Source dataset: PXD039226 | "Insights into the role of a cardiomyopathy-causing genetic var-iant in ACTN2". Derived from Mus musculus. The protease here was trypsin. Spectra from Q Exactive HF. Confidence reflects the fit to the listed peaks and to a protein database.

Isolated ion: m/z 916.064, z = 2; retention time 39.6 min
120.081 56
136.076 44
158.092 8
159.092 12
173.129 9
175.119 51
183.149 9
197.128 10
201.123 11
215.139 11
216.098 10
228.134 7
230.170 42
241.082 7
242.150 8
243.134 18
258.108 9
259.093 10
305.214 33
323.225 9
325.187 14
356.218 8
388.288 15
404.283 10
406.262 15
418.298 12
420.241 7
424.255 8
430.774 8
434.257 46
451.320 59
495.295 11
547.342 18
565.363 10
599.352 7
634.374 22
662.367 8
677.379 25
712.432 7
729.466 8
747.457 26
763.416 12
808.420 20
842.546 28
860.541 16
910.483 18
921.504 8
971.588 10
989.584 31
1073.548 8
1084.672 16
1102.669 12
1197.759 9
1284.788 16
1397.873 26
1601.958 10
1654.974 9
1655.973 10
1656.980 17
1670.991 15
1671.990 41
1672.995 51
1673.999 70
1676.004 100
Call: (tmtpro)-ELSILELLNTLLR
Posterior probability: 0.99
Modifications: a TMTpro tag on the N-terminus; Elemental formula: C77[13C]7H148N18[15N]2O24; Calculated mass: 1830.1151 Da; Share of listed intensity explained: 33%; Bond coverage: 8 of 12; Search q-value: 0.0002; Protein: Myb-binding protein 1A (Mybbp1a, Q7TPV4); Observed mass: 1830.113 Da; Order not shown by the fragments: L8-L12
Fragment matches:
120.081 56 ?
136.076 44 ?
158.092 8 y1-NH3
159.092 12 ?
173.129 9 ?
175.119 51 y1
183.149 9 ?
197.128 10 ?
201.123 11 ?
215.139 11 ?
216.098 10 ?
228.134 7 ?
230.170 42 ?
241.082 7 ?
242.150 8 ?
243.134 18 ?
258.108 9 ?
259.093 10 ?
305.214 33 intact tag
323.225 9 ?
325.187 14 ?
356.218 8 internal ILE
388.288 15 ?
404.283 10 ?
406.262 15 a1
418.298 12 ?
420.241 7 ?
424.255 8 ?
430.774 8 ?
434.257 46 b1
451.320 59 ?
495.295 11 ?
547.342 18 b2
565.363 10 ?
599.352 7 y5-NH3
634.374 22 b3
662.367 8 ?
677.379 25 ?
712.432 7 y6-NH3
729.466 8 y6
747.457 26 b4
763.416 12 ?
808.420 20 ?
842.546 28 y7
860.541 16 b5
910.483 18 ?
921.504 8 ?
971.588 10 y8
989.584 31 b6
1073.548 8 ?
1084.672 16 y9
1102.669 12 b7
1197.759 9 y10
1284.788 16 y11
1397.873 26 y12
1601.958 10 ?
1654.974 9 ?
1655.973 10 ?
1656.980 17 ?
1670.991 15 ?
1671.990 41 ?
1672.995 51 ?
1673.999 70 ?
1676.004 100 ?